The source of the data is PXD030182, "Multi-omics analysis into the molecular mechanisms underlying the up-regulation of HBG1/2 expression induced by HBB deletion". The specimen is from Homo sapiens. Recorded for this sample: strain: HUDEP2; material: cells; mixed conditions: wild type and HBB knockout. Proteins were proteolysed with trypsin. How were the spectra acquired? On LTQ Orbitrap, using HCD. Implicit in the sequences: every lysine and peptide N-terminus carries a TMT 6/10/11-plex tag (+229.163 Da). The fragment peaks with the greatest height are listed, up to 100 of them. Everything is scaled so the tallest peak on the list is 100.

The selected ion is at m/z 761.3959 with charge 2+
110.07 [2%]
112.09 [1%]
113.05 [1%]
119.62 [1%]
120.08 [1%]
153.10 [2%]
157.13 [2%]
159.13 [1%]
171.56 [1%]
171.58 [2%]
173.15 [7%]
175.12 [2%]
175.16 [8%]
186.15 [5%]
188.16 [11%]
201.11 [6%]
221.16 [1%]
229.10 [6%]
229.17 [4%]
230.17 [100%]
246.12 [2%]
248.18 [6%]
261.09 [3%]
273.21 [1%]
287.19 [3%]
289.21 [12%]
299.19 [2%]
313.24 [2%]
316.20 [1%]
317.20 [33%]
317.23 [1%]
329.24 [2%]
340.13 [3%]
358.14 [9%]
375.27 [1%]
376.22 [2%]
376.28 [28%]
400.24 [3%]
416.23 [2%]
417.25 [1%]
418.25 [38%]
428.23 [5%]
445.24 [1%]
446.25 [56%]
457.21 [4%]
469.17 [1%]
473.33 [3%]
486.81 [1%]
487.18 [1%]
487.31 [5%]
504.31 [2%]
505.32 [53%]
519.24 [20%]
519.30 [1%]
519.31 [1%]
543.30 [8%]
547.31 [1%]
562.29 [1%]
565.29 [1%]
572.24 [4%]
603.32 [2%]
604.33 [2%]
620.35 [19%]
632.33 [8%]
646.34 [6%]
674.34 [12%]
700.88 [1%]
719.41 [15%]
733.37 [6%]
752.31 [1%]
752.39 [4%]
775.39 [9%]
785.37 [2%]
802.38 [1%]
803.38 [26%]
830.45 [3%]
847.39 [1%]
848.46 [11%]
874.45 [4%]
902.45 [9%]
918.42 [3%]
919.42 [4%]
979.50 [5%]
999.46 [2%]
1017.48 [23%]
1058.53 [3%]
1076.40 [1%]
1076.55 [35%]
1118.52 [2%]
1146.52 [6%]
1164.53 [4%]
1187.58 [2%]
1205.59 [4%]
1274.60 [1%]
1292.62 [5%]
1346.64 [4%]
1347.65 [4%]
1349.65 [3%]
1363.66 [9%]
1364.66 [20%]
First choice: SEPMEVDEK (high)
PTMs: only the fixed ones; Calculated mass: 1520.7798 Da; Precursor mass error: -1.7 ppm; Intensity explained: 75%; Bonds covered: 8 of 8; Order not shown by the fragments: none
Peak assignments: [(376.28, "y1"), (505.32, "y2"), (620.35, "y3"), (719.41, "y4"), (848.46, "y5"), (979.50, "y6"), (1076.55, "y7"), (1205.59, "y8"), (317.20, "b1"), (446.25, "b2"), (543.30, "b3"), (674.34, "b4"), (803.38, "b5"), (902.45, "b6"), (1017.48, "b7"), (1146.52, "b8"), (487.31, "y2-H2O"), (603.32, "y3-NH3"), (830.45, "y5-H2O"), (1058.53, "y7-H2O"), (1187.58, "y8-H2O"), (428.23, "b2-H2O"), (785.37, "b5-H2O"), (999.46, "b7-H2O"), (289.21, "a1"), (418.25, "a2"), (646.34, "a4"), (775.39, "a5"), (874.45, "a6"), (1118.52, "a8"), (752.39, "prec-H2O++"), (201.11, "internal PM-CO"), (229.10, "internal PM"), (261.09, "internal ME"), (340.13, "internal EPM-H2O"), (358.14, "internal EPM"), (457.21, "internal PMEV"), (487.18, "internal EPME"), (572.24, "internal PMEVD"), (230.17, "tag ion")]